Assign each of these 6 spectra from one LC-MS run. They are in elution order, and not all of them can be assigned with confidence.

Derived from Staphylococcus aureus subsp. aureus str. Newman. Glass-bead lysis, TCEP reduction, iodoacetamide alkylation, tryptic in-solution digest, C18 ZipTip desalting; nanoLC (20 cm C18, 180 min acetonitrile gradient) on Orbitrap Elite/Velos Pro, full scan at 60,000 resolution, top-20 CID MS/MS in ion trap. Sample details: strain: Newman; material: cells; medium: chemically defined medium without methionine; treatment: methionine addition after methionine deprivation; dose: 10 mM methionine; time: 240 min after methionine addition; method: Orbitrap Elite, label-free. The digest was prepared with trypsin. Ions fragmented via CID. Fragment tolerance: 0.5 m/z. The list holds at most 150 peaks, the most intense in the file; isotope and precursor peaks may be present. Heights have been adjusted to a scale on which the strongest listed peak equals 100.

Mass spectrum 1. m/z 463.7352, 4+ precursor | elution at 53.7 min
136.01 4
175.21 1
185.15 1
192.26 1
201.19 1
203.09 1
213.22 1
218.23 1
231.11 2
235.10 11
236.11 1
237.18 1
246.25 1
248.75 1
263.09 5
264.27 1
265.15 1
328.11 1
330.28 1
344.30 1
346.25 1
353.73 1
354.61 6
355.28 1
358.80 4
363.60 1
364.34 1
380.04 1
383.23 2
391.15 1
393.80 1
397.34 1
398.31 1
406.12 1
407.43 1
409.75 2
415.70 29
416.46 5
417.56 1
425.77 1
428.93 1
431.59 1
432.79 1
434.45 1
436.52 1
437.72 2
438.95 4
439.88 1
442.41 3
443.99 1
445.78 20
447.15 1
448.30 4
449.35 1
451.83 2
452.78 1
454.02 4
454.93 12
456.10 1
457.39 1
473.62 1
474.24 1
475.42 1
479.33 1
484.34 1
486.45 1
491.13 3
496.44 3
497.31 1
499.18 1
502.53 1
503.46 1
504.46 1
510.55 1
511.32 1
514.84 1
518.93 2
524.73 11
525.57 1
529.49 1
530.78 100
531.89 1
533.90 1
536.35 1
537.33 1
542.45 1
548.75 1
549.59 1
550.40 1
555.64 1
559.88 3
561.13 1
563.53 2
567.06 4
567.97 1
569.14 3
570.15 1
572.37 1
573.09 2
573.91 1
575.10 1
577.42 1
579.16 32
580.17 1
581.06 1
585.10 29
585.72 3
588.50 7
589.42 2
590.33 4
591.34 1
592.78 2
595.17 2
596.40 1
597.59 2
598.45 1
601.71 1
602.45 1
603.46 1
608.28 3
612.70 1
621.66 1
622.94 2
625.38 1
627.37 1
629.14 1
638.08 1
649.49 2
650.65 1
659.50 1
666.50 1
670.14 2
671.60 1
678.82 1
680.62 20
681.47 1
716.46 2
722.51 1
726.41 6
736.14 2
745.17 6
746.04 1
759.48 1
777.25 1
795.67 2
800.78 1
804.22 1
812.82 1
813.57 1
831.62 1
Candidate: VYTEDGKIDN(deam)GYIHVK
Confidence in the match: 0.90
Mods: deamidation on N10
Precursor error: +3.6 ppm
Intensity explained: 35%
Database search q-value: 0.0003
Stretches of unproven order: T3-E4, G6-N10, G11-Y12, H14-K16
Explained peaks: 383.23: y_3, 496.44: y_4, 716.46: y_6, 358.80: y_6++, 622.94: y_11++, 415.70: y_11+++, 680.62: y_12++, 585.10: y_15+++, 263.09: b_2, 608.28: b_5, 524.73: y_14-H2O+++, 579.16: y_15-H2O+++, 590.33: b_5-H2O, 235.10: a_2, 136.01: imm Y, 497.31: y_4 M+1, 591.34: b_5-H2O M+1

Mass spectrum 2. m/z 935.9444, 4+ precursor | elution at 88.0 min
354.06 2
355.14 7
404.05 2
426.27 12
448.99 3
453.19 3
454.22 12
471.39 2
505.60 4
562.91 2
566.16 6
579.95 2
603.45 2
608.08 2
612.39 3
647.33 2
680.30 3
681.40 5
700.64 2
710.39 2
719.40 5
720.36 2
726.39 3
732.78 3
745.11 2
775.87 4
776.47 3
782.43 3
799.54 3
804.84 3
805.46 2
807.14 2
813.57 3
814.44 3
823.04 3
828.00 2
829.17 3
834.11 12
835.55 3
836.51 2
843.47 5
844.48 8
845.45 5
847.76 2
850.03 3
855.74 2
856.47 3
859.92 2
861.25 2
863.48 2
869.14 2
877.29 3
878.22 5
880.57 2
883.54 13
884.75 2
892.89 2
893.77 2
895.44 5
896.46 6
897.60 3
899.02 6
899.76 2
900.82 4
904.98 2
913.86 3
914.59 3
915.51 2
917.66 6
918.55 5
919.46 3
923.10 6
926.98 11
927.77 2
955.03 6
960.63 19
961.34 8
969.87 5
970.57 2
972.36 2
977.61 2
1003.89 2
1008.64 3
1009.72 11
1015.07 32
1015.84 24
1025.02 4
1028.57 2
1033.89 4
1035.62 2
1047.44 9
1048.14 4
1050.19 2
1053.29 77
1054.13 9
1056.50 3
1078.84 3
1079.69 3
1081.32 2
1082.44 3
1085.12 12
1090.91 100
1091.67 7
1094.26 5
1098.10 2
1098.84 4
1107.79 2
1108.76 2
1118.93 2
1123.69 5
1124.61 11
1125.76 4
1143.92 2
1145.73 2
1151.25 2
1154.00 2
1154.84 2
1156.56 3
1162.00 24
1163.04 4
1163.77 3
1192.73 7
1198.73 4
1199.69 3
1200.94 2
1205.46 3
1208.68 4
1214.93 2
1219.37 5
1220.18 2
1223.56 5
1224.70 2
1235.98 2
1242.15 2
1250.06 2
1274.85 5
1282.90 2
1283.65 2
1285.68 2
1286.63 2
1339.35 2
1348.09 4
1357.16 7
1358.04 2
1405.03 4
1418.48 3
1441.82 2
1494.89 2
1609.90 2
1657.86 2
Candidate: QENVLNYANEQLEEQN(deam)SKGDNVVDINSYKQEK
Confidence in the match: 0.50
Close rivals: QENVLNYANEQLEEQNSKGDN(deam)VVDINSYKQEK [0.20]; QENVLNYANEQLEEQ(deam)NSKGDNVVDINSYKQEK [0.15]; QENVLNYAN(deam)EQLEEQNSKGDNVVDINSYKQEK [0.05]
These differ only in where the modification sits.
Explained peaks, taking the likeliest candidate: 782.43: y_6, 896.46: y_7, 1009.72: y_8, 1124.61: y_9, 1223.56: y_10, 1015.07: y_26+++, 1053.29: y_27+++, 1090.91: y_28+++, 1162.00: y_30+++, 1085.12: y_28-H2O+++, 454.22: b_4-NH3, 844.48: b_7-NH3, 845.45: b_7-NH3 M+1, 897.60: y_7 M+1, 1125.76: y_9 M+1, 1224.70: y_10 M+1

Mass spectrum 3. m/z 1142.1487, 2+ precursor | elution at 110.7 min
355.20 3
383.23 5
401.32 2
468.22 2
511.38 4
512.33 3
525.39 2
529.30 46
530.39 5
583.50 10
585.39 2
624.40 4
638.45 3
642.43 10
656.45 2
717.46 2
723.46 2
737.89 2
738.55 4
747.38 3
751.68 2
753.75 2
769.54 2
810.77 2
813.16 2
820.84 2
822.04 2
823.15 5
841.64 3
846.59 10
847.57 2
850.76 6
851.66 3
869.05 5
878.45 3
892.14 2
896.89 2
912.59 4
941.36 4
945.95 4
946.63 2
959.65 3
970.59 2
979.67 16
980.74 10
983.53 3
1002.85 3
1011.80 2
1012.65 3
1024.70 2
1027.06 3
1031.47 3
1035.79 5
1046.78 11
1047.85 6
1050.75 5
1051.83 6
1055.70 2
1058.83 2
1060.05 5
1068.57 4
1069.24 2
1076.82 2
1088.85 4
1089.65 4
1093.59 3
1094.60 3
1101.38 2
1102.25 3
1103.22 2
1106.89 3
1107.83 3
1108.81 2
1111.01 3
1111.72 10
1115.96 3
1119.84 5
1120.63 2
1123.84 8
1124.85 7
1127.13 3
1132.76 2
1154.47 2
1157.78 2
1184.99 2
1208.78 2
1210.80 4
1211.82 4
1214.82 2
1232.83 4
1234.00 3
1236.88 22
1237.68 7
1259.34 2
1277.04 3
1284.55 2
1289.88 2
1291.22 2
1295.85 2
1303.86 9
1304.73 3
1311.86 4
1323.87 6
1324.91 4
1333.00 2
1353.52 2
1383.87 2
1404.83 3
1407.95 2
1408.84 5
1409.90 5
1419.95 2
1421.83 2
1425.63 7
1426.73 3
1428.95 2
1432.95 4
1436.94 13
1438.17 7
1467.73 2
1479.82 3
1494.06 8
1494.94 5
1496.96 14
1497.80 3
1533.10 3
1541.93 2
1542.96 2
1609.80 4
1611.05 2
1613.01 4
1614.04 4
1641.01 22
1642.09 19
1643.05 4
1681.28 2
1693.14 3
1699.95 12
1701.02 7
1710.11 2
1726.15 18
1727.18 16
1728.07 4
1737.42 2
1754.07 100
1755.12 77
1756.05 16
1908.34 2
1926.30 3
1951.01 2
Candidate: IVLTRPAVEAGESLGFLPGDLK at M+1
Confidence in the match: 0.99
Mods: none
Intensity explained: 56%
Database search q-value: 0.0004
Stretches of unproven order: I1-R5, P6-E9, G11-E12, P18-K22
Explained peaks: 529.30: y_5, 642.43: y_6, 846.59: y_8, 959.65: y_9, 1046.78: y_10, 1232.83: y_12, 1303.86: y_13, 1699.95: y_17, 583.50: b_5, 979.67: b_9, 1050.75: b_10, 1236.88: b_12, 1323.87: b_13, 1436.94: b_14, 1494.06: b_15, 1641.01: b_16, 1754.07: b_17, 511.38: y_5-H2O, 1214.82: y_12-H2O, 1089.65: b_11-H2O, 1208.78: a_12, 1295.85: a_13, 1613.01: a_16, 1726.15: a_17, 530.39: y_5 M+1, 847.57: y_8 M+1, 980.74: b_9 M+1, 1047.85: y_10 M+1, 1234.00: y_12 M+1, 1237.68: b_12 M+1, 1304.73: y_13 M+1, 1324.91: b_13 M+1, 1494.94: b_15 M+1, 1642.09: b_16 M+1, 1701.02: y_17 M+1, 1755.12: b_17 M+1

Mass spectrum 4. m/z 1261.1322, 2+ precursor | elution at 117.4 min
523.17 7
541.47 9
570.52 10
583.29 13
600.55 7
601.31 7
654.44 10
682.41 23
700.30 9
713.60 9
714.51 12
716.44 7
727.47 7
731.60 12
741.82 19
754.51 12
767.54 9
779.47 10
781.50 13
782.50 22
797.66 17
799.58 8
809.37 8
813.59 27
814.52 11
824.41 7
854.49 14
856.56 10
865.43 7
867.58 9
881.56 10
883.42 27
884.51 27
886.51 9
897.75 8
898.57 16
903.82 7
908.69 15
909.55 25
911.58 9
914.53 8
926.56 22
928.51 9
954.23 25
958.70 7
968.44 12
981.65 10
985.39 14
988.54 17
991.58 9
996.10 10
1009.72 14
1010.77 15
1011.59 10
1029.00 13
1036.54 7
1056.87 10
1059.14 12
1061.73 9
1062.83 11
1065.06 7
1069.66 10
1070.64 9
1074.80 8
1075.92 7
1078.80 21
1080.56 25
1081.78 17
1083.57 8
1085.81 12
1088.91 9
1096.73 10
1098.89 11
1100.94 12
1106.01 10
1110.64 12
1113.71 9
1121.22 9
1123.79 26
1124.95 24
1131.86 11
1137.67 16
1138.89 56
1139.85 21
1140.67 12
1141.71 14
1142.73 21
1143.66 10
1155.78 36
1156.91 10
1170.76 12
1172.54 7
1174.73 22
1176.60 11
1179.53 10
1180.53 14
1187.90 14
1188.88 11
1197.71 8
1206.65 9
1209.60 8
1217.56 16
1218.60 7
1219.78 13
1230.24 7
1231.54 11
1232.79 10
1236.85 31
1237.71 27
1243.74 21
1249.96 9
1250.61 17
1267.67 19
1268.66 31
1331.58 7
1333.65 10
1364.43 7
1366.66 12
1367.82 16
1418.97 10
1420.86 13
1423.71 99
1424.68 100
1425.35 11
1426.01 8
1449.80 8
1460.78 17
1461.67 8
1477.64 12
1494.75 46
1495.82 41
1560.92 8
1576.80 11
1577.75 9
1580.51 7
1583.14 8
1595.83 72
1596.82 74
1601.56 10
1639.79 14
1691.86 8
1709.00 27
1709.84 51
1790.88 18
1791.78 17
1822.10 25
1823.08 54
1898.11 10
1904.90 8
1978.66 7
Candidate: VSN(deam)GDLIIITAGVPTGETGTTNMMK
Confidence in the match: 0.85
Mods: deamidation on N3
Precursor error: +1.9 ppm
Intensity explained: 38%
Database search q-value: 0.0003
Stretches of unproven order: V1-I7, G16-E17, G19-T20, N22-K25
Explained peaks: 523.17: y_4, 782.50: y_7, 883.42: y_8, 1069.66: y_10, 1170.76: y_11, 1267.67: y_12, 1366.66: y_13, 1423.71: y_14, 1494.75: y_15, 1595.83: y_16, 1709.00: y_17, 1822.10: y_18, 700.30: b_7, 813.59: b_8, 926.56: b_9, 1155.78: b_12, 1898.11: b_20, 865.43: y_8-H2O, 1691.86: y_17-NH3, 682.41: b_7-H2O, 908.69: b_9-H2O, 909.55: b_9-NH3, 1009.72: b_10-H2O, 1010.77: b_10-NH3, 1080.56: b_11-H2O, 1137.67: b_12-H2O, 1236.85: b_13-H2O, 898.57: a_9, 814.52: b_8 M+1, 1011.59: b_10-NH3 M+1, 1156.91: b_12 M+1, 1424.68: y_14 M+1, 1495.82: y_15 M+1, 1596.82: y_16 M+1

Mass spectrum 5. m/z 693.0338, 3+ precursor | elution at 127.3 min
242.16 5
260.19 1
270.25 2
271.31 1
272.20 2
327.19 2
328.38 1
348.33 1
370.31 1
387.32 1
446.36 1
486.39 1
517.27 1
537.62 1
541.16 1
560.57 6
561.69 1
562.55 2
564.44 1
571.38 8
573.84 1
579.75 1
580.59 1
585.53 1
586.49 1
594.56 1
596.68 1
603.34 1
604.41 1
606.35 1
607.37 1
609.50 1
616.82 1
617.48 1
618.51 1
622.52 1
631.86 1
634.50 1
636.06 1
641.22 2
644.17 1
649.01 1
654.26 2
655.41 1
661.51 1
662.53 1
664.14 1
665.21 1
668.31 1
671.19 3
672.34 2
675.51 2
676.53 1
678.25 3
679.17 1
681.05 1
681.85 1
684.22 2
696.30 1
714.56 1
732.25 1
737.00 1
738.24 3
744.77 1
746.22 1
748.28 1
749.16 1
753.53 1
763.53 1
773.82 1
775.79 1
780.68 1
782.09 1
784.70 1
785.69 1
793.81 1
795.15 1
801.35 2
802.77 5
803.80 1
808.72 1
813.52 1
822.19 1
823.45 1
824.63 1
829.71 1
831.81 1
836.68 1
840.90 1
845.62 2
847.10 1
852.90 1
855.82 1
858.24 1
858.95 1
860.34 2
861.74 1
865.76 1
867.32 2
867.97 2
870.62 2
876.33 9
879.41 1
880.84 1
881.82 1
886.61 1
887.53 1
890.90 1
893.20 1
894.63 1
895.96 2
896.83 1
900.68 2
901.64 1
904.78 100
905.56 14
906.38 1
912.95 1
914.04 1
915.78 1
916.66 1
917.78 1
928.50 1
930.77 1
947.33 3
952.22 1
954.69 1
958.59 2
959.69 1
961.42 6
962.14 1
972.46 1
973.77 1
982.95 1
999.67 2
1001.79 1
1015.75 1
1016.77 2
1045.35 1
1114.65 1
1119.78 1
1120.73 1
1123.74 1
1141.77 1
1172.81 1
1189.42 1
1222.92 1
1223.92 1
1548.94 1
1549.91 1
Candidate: (cam)-VIGFENQLPWHLPNDLK
Confidence in the match: 0.85
Mods: carbamidomethylation on the N-terminus
Precursor error: +0.1 ppm
Intensity explained: 47%
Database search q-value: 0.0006
Stretches of unproven order: N6-L8, P9-K17
Explained peaks: 560.57: y_9++, 738.24: y_12++, 802.77: y_13++, 876.33: y_14++, 904.78: y_15++, 961.42: y_16++, 958.59: b_8, 959.69: b_8 M+1

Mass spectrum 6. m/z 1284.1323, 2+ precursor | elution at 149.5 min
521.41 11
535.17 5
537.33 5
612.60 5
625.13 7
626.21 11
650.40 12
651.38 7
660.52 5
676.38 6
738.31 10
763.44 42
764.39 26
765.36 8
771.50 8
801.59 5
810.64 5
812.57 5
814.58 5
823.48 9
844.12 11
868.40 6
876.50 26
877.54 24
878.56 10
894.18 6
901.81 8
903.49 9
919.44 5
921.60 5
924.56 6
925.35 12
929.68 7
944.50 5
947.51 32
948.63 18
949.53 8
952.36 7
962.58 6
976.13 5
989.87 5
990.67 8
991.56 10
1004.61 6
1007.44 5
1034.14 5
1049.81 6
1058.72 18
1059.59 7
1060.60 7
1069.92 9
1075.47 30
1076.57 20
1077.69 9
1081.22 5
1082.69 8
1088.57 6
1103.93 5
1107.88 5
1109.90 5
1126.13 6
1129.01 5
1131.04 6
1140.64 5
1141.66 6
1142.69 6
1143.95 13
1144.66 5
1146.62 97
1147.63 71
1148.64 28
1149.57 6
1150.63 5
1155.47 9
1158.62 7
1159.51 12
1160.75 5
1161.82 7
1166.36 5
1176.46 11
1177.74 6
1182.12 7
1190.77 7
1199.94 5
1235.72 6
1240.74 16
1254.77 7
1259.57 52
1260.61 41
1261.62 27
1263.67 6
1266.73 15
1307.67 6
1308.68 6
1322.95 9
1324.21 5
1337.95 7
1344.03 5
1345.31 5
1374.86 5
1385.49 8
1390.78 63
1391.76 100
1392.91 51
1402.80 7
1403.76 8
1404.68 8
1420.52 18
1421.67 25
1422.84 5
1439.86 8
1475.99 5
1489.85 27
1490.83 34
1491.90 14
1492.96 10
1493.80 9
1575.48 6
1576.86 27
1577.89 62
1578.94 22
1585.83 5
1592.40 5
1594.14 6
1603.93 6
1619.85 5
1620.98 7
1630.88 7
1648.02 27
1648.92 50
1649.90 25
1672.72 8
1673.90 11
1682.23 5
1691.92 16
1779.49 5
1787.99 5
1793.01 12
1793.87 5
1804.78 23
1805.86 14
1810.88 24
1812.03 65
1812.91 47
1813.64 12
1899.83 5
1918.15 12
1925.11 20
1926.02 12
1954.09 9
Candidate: IGQDNDIYASVMIAQ(deam)AILESDSGR
Confidence in the match: 0.85
Mods: deamidation on Q15
Precursor error: +10.9 ppm
Intensity explained: 40%
Stretches of unproven order: I1-D6, I13-A14, S20-R24
Explained peaks: 521.41: y_5, 650.40: y_6, 763.44: y_7, 876.50: y_8, 947.51: y_9, 1076.57: y_10, 1391.76: y_13, 1490.83: y_14, 1577.89: y_15, 1648.92: y_16, 1812.03: y_17, 1925.11: y_18, 919.44: b_8, 990.67: b_9, 1307.67: b_12, 1691.92: b_16, 1918.15: b_18, 1630.88: y_16-H2O, 626.21: b_6-NH3, 738.31: b_7-H2O, 1060.60: b_10-NH3, 1158.62: b_11-H2O, 1159.51: b_11-NH3, 1402.80: b_13-H2O, 1403.76: b_13-NH3, 1673.90: b_16-H2O, 1787.99: b_17-NH3, 962.58: a_9, 764.39: y_7 M+1, 948.63: y_9 M+1, 1077.69: y_10 M+1, 1308.68: b_12 M+1, 1392.91: y_13 M+1, 1404.68: b_13-NH3 M+1, 1491.90: y_14 M+1, 1578.94: y_15 M+1, 1649.90: y_16 M+1, 1812.91: y_17 M+1, 1926.02: y_18 M+1